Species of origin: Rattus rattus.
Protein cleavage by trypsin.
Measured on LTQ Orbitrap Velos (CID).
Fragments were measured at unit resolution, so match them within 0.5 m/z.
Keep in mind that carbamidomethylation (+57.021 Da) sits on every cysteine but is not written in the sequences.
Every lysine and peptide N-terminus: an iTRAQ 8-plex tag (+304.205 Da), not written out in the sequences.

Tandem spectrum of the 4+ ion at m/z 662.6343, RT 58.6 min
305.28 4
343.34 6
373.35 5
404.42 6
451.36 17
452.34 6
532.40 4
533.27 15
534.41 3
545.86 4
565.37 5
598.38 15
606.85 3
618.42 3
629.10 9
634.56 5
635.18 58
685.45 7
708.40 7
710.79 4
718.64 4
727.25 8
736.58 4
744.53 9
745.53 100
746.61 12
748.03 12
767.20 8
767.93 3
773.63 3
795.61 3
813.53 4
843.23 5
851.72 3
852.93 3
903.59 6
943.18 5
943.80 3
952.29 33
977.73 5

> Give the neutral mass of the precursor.
2646.508 Da [(m/z − 1.00728) × 4].

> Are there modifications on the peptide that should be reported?
Yes. Modification list: oxidation on M18.

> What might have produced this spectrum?
VELVPPTLGEIPTAIQSM[+15.9949]K
Conf.: 0.99

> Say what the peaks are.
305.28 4 ?
343.34 6 y3^2+
373.35 5 ?
404.42 6 b1
451.36 17 y1
452.34 6 y1 iso1
532.40 4 ?
533.27 15 b2
534.41 3 b2 iso1
545.86 4 ?
565.37 5 ?
598.38 15 y2
606.85 3 ?
618.42 3 a3
629.10 9 ?
634.56 5 ?
635.18 58 ?
685.45 7 y3
708.40 7 ?
710.79 4 ?
718.64 4 ?
727.25 8 b11^2+
736.58 4 ?
744.53 9 ?
745.53 100 b4
746.61 12 b4 iso1
748.03 12 y11^2+
767.20 8 ?
767.93 3 ?
773.63 3 ?
795.61 3 ?
813.53 4 y4
843.23 5 ?
851.72 3 ?
852.93 3 ?
903.59 6 y14^2+
943.18 5 ?
943.80 3 ?
952.29 33 y15^2+
977.73 5 ?